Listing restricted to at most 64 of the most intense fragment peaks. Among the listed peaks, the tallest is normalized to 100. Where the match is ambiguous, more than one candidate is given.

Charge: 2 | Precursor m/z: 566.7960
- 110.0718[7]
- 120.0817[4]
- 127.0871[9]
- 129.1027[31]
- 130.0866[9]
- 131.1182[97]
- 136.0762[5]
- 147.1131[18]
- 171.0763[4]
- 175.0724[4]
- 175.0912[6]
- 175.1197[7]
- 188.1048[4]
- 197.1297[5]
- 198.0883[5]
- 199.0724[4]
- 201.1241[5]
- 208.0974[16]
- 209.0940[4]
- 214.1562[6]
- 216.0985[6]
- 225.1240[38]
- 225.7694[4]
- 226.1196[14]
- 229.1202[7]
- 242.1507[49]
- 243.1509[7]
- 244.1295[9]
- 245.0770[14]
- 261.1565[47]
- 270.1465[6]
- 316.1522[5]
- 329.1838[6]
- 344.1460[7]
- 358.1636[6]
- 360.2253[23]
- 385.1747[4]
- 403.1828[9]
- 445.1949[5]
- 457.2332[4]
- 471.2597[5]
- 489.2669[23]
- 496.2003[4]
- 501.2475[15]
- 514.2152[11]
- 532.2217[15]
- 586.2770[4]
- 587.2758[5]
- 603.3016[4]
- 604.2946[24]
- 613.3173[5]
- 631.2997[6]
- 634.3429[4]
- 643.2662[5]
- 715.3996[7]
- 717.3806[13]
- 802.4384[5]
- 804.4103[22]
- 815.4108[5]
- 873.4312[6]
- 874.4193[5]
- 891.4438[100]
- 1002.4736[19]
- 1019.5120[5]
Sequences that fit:
  LQSSLDEVNK - 65%
  LQSSIDEVNK - 30%
Leucine and isoleucine cannot be told apart here.
Observed mass: 1131.577 Da
Peak annotations, taking the likeliest candidate: y1-H2O 129.10 | y1-NH3 130.09 | y1 147.11 | internal SS 175.07 | internal QS-CO 188.10 | internal QS-H2O 198.09 | internal SL 201.12 | a2 214.16 | internal QS 216.10 | b2-NH3 225.12 | internal LD 229.12 | b2 242.15 | y2-NH3 244.13 | internal DE 245.08 | y2 261.16 | internal SLD 316.15 | b3 329.18 | internal DEV 344.15 | internal LDE 358.16 | y3 360.23 | internal SSLD 403.18 | internal SLDE 445.19 | internal LDEV 457.23 | y4-H2O 471.26 | y4 489.27 | y9-H2O²⁺ 501.25 | y5 604.29 | y6 717.38 | y7 804.41 | y8-H2O 873.43 | y8-NH3 874.42 | y8 891.44 | y9-NH3 1002.47 | y9 1019.51

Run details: Protein cleavage by trypsin. Fragment ions were generated by HCD.